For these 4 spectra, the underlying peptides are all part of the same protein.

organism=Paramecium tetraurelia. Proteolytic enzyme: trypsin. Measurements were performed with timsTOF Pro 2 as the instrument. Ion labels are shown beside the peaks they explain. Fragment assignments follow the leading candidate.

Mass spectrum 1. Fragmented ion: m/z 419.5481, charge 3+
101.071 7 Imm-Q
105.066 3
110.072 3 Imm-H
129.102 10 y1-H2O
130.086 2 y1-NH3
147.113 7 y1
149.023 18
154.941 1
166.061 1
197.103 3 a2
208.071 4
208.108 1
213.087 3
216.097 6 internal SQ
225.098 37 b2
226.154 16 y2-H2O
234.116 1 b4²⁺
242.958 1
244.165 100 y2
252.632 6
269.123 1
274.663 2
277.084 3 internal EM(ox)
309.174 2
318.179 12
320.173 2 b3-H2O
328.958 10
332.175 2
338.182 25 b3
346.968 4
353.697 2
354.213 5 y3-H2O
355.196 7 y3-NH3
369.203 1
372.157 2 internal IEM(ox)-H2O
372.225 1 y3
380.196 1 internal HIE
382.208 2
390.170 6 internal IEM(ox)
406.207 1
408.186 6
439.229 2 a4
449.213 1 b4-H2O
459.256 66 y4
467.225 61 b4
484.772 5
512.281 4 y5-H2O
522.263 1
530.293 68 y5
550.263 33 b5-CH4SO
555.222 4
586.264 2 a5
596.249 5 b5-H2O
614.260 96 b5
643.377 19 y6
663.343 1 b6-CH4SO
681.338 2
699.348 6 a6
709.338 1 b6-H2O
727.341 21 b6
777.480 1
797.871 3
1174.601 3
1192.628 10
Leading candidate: SHIEM(ox)LASQPK (confidence 99%)

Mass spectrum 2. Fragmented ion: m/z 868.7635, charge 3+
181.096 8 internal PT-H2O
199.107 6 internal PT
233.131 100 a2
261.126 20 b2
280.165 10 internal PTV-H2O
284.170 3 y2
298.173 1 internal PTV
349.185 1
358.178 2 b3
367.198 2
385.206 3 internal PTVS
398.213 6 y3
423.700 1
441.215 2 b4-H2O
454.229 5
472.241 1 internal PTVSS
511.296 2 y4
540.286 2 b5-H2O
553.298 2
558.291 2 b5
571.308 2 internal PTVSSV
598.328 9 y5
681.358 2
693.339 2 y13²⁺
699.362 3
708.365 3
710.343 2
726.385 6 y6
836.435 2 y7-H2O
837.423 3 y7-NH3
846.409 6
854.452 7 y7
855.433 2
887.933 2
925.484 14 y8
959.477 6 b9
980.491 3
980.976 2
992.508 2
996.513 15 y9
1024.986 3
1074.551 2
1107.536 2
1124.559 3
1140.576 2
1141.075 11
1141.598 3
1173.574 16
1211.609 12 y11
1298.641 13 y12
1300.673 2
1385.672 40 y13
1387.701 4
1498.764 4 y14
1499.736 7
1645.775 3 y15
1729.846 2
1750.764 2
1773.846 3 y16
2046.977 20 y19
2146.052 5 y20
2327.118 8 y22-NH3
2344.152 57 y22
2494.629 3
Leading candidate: M(ox)LPTVSSVQM(ox)ISSSQAAQQSLNHK (confidence 99%)

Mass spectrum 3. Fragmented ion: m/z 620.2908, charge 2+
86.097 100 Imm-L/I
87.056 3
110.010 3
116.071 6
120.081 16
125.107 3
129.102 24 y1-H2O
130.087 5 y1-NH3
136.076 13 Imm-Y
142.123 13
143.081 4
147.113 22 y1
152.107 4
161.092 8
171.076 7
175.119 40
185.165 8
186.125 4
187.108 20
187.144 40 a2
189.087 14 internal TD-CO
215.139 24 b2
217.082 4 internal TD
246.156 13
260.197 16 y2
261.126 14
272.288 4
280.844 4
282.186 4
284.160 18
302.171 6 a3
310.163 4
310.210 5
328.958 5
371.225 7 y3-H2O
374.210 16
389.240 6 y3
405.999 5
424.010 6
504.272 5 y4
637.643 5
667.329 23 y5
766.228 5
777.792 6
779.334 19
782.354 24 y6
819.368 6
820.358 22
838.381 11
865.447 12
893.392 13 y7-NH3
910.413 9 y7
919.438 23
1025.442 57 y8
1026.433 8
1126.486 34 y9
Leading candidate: LTDQDYDEIK (confidence 99%)

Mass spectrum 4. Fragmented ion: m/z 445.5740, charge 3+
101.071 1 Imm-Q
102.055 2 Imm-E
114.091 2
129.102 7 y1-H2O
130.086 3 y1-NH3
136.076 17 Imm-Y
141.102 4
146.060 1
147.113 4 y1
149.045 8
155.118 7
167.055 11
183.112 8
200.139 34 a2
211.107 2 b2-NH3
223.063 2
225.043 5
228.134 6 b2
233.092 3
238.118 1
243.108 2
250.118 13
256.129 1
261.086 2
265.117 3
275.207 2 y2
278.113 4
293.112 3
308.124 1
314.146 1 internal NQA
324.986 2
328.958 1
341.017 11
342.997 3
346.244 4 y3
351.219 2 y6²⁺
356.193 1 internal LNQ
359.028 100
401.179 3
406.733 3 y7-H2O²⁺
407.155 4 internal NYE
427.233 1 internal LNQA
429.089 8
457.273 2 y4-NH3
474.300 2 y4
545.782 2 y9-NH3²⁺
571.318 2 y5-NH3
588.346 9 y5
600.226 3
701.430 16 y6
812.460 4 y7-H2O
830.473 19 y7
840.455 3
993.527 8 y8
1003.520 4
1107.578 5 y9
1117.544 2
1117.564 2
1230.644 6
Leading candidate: NINYELNQAKK (confidence 99%)

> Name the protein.
PiggyBac transposable element-derived protein domain-containing protein (GSPATT00012475001, A0D1N4).

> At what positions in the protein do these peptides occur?
LTDQDYDEIK (95-104), MLPTVSSVQMISSSQAAQQSLNHK (316-339), NINYELNQAKK (393-403), SHIEMLASQPK (916-926).

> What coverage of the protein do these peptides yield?
Sequence coverage: 56/1085 residues, 5%.